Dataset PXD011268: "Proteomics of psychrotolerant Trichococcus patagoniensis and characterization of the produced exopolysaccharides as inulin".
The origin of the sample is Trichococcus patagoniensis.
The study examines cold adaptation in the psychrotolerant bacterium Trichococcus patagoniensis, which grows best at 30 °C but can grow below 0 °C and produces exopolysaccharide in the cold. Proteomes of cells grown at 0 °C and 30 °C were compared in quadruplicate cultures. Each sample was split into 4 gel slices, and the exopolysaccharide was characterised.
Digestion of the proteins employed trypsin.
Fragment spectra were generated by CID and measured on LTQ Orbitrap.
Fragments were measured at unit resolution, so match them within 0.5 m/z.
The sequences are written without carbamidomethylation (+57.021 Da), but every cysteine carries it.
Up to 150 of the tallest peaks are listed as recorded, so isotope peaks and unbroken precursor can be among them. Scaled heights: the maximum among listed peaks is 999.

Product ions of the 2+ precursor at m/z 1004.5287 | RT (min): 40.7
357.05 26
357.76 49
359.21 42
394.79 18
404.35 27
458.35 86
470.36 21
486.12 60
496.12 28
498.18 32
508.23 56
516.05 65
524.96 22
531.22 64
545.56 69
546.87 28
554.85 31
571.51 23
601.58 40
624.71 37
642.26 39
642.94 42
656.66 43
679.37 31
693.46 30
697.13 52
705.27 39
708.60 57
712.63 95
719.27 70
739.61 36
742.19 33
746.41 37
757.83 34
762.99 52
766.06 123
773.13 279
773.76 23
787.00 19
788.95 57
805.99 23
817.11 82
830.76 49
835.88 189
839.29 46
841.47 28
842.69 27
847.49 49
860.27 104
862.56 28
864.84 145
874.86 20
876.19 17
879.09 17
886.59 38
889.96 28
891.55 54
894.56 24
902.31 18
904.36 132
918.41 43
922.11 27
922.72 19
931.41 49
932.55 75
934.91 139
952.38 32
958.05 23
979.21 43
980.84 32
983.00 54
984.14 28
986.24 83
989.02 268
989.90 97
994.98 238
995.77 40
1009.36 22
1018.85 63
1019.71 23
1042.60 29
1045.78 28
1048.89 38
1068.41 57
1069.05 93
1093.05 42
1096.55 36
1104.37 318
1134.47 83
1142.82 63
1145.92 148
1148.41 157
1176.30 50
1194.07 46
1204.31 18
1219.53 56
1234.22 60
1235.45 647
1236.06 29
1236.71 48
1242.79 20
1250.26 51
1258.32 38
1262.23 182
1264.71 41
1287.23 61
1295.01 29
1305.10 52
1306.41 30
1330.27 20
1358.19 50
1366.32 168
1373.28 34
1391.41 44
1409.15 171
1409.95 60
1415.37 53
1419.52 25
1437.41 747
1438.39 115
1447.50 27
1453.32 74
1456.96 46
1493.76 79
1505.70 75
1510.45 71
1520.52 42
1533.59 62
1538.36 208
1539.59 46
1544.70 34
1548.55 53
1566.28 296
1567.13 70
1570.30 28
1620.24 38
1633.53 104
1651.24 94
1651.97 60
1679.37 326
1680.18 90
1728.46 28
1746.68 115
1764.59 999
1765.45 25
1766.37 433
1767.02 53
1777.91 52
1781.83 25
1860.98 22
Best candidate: LKSIEAMSEDGTFELLPK (confident)
Elemental formula: C89H146N20O30S | Monoisotopic mass: 2007.0234 Da | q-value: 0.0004 | Protein's organism: Trichococcus patagoniensis | Precursor neutral mass: 2007.043 Da | Residues the ladder does not order: L1-K2, G11-T12, F13-E14, P17-K18
Peak identities:
* 357.05 = y3
* 773.13 = b7
* 860.27 = b8
* 904.36 = y8
* 989.02 = b9
* 989.90 = b9 13C
* 1104.37 = b10
* 1148.41 = y10
* 1235.45 = y11
* 1262.23 = b12
* 1366.32 = y12
* 1391.41 = b13-H2O
* 1437.41 = y13
* 1438.39 = y13 13C
* 1520.52 = b14-H2O
* 1538.36 = b14
* 1566.28 = y14
* 1567.13 = y14 13C
* 1633.53 = b15-H2O
* 1679.37 = y15
* 1680.18 = y15 13C
* 1746.68 = b16-H2O
* 1764.59 = b16
* 1765.45 = b16 13C
* 1766.37 = y16